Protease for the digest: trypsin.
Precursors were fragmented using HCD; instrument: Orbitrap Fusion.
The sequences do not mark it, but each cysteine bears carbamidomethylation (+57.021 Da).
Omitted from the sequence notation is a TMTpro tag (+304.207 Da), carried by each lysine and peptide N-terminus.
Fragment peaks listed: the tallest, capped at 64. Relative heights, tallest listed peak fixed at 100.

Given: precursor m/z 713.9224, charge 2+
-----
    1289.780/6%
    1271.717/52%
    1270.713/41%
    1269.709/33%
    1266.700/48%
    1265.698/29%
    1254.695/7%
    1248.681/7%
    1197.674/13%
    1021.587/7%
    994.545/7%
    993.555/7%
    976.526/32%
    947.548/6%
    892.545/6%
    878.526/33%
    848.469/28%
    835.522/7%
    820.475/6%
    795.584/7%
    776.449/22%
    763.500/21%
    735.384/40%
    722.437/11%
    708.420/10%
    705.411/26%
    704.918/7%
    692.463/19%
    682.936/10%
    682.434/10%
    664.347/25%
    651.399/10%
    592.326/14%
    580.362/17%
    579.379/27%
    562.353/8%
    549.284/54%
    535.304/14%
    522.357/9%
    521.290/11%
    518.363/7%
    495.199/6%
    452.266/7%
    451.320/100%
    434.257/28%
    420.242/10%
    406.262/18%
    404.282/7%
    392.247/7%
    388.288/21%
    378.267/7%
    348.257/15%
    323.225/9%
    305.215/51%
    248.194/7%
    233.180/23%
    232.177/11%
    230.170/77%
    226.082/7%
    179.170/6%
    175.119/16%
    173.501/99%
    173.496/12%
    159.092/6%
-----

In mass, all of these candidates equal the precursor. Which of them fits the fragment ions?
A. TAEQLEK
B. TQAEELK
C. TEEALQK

The answer is C, TEEALQK.

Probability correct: 99%
Fragment annotation: y1 at 451.320, tag ion at 305.215, b4 at 735.384, b6 at 976.526, b5 at 848.469, y2 at 579.379, precursor-NH3^2 at 705.411, b3 at 664.347, y4 at 763.500, y3 at 692.463, b1 at 406.262, b2 at 535.304, y2-NH3 at 562.353, y6 at 1021.587, a1 at 378.267, precursor-H2O^2 at 704.918, a5 at 820.475, y5 at 892.545